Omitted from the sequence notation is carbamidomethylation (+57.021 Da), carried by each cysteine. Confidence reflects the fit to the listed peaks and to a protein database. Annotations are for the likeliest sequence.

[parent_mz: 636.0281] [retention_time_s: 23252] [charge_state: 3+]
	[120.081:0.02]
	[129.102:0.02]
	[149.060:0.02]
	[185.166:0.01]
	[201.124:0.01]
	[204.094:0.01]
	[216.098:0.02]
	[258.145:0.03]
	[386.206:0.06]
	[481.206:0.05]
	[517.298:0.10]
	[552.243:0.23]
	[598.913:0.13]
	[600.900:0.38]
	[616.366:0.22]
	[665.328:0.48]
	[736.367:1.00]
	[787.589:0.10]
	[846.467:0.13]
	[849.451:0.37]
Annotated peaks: 517.298 y4, 616.366 y5 +V, 481.206 b4, 552.243 b5 +A, 665.328 b6 +L, 736.367 b7 +A, 849.451 b8 +I, 129.102 y1-H2O, 258.145 y2-NH3, 386.206 y3-H2O, 201.124 a2, 216.098 int(SQ)
Interpretation: [Formyl]-SLHDALAILSQLVLEQK (unlikely)

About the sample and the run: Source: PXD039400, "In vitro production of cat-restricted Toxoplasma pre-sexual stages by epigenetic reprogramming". Species in the dataset: Homo sapiens and Toxoplasma gondii RH. The proteins were cleaved with trypsin. Spectra from Q Exactive HF.